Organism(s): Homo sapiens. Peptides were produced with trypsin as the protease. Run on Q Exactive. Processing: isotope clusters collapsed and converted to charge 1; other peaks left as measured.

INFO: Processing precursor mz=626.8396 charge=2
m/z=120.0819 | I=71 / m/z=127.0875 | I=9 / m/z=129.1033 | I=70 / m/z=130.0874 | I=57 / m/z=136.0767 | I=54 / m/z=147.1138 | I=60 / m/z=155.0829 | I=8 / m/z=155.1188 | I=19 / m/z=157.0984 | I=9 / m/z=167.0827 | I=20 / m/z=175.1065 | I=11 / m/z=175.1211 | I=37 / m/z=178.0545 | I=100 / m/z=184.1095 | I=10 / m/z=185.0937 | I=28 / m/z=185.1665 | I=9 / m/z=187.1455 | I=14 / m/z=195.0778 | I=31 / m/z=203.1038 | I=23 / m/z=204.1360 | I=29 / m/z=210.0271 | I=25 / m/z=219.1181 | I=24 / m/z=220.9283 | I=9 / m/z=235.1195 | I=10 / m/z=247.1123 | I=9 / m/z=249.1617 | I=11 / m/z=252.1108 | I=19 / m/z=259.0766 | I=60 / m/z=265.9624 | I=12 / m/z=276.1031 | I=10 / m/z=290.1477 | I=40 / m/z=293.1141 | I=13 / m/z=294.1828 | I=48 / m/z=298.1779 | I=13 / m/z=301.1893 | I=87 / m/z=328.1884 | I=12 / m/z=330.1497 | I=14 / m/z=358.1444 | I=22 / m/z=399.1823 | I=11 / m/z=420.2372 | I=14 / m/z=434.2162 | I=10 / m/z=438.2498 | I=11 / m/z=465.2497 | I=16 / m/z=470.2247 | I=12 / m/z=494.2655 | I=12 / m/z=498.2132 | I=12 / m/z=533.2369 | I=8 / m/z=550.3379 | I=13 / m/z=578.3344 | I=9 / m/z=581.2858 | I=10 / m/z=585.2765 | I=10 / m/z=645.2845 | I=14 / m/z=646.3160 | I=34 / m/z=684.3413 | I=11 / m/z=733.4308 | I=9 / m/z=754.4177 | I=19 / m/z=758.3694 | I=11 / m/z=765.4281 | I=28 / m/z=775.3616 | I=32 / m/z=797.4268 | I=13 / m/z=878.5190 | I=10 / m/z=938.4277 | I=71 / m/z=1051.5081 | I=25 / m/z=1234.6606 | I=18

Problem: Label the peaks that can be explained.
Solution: y3 at 301.1893; y1-H2O at 129.1033; y1 at 147.1138; b2-NH3 at 259.0766; y1-NH3 at 130.0874; y2 at 204.1360; y7 at 765.4281; b3-NH3 at 358.1444; internal DVLH at 465.2497; y4-H2O at 420.2372; b7-H2O at 797.4268; internal VID at 328.1884; b6-H2O at 684.3413; y4 at 438.2498; b5-H2O at 585.2765; b2 at 276.1031; y8 at 878.5190

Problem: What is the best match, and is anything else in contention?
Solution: {"QM(ox)VIDVLHPGK": 0.99}

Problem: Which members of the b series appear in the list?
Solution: b2.